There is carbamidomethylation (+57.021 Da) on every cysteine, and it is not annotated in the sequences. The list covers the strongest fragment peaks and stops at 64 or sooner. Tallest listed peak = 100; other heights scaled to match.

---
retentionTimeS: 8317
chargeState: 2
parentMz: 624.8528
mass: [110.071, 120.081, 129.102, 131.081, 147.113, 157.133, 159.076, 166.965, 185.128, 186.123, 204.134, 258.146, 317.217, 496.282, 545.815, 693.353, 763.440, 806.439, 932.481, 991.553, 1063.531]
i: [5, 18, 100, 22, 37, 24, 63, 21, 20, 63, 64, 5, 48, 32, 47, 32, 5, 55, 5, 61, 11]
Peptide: SAVGKLFNDLGK
Confidence: almost certain
Competing matches: none close
Calculated monoisotopic mass: 1247.6874 Da
Precursor error: +2.9 ppm
Intensity explained: 88%
Cleavages seen: 7 of 11
Protein: Large ribosomal subunit protein bL17 (rplQ, Q88QL0)
Location: 74-85
Measured neutral mass: 1247.691 Da
Assignments:
immonium F: 120.08
y1-H2O: 129.10
a2: 131.08
y1: 147.11
b2: 159.08
y2-H2O: 186.12
y2: 204.13
b3: 258.15
y3: 317.22
y9^2: 496.28
y10^2: 545.82
y6: 693.35
y7: 806.44
b9: 932.48
y9: 991.55

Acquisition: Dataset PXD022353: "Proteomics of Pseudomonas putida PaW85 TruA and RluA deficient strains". The sample under study is from Pseudomonas putida KT2440. Experimental condition: strain: PaW85 (KT2440 isogenic); material: whole cells; genotype: truA deletion; medium: M9 glucose + casamino acids; time: mid-log phase. Proteins were digested with trypsin. Instrument used: LTQ Orbitrap XL.